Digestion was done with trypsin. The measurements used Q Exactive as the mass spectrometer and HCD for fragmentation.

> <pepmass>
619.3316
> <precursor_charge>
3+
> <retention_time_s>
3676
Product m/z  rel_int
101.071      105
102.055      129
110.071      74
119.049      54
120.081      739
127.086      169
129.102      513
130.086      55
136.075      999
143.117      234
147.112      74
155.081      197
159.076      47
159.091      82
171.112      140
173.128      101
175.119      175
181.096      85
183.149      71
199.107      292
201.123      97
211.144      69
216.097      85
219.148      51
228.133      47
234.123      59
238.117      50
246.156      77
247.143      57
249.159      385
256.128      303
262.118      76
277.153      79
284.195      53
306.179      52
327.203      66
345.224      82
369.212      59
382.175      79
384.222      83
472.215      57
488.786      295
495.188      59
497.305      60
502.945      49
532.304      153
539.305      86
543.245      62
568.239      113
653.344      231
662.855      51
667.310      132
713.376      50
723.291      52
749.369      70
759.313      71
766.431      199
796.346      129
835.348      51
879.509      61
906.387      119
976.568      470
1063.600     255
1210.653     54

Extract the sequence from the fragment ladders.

The precursor, m/z 619.3316 with charge state 3+, has neutral mass 1854.973 Da.

Here is the y series, read from the C-terminus and starting from water plus a proton (19.018):
y1 175.119: +156.101 = R
y2 246.156: +71.037 = A
y3 345.224: +99.068 = V
y4 539.305: +194.081 = H(+57.02)
y5 653.344: +114.039 = N
y6 766.431: +113.087 = L/I
y7 879.509: +113.078 = L/I
y8 976.568: +97.059 = P
y9 1063.600: +87.032 = S
y10 1210.653: +147.053 = F
Last y ion to MH+: 645.33 = an unread stretch

Partial sequence: [645.33 Da]FSPLLNH[Carbamidomethyl]VAR. Leu and Ile weigh the same, so both are written L.

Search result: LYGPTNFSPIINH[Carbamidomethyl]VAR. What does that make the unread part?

The gap of 645.33 is LYGPTN, calculated 645.312.
Whole peptide: calculated 1854.974 Da, measured 1854.973.

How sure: 0.90
What each peak is: 110.071 imm. H, 120.081 imm. F, 127.086 internal GP-CO, 136.075 imm. Y, 143.117 internal VA-CO, 155.081 internal GP, 171.112 internal VA, 175.119 y1, 181.096 internal PT-H2O, 183.149 internal PI-CO, 199.107 internal PT, 211.144 internal PI, 216.097 internal TN, 228.133 internal IN, 234.123 internal NF-CO, 238.117 internal GPT-H2O, 246.156 y2, 249.159 a2, 256.128 internal GPT, 262.118 internal NF, 277.153 b2, 306.179 a3, 345.224 y3, 488.786 y8²⁺, 532.304 y9²⁺, 539.305 y4, 653.344 y5, 662.855 y11²⁺, 713.376 y12²⁺, 766.431 y6, 879.509 y7, 976.568 y8, 1063.600 y9, 1210.653 y10